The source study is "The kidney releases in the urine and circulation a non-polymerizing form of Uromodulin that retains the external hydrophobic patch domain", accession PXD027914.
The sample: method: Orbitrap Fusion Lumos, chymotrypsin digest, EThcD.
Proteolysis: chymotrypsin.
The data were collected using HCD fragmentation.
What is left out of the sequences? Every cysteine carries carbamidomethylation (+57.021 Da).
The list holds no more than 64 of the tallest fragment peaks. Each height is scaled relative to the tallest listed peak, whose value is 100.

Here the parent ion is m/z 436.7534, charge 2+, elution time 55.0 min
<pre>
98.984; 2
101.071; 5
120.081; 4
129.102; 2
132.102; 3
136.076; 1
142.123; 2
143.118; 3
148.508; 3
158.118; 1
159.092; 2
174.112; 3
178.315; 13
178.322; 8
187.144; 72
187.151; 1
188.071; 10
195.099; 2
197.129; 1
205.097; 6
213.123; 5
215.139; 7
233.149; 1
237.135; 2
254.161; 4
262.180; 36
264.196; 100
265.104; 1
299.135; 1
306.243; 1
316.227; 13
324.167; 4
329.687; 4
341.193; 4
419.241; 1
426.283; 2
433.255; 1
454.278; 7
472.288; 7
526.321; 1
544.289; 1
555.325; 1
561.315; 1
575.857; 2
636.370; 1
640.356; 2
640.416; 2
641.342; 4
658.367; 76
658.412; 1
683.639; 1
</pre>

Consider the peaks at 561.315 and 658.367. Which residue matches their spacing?
The interval measures 97.052 and matches proline (P), residue mass 97.053.

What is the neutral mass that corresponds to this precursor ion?
871.492 Da, obtained as 2 × (m/z − 1.00728).

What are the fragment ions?
159.092: immonium W; 187.144: a2; 197.129: b2-H2O; 205.097: y1; 215.139: b2; 254.161: internal-PR; 329.687: y5 2+; 341.193: internal-PRS; 454.278: internal-LPRS; 544.289: y4-NH3; 555.325: b5; 561.315: y4; 640.356: y5-H2O; 641.342: y5-NH3; 658.367: y5

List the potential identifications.
#1 TLPRSLW (high, 95%)

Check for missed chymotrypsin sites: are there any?
Yes; the enzyme missed 1, after L6.

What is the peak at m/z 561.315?
m/z 561.315 is due to y4, that is, the last 4 residues (RSLW), charge 1+.

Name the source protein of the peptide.
Immunoglobulin delta heavy chain (P0DOX3), residues 364 to 370; the same sequence is also encoded elsewhere (other genes: 1).

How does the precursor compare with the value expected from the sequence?
The deviation from the calculated m/z of 436.7531 is +0.8 ppm.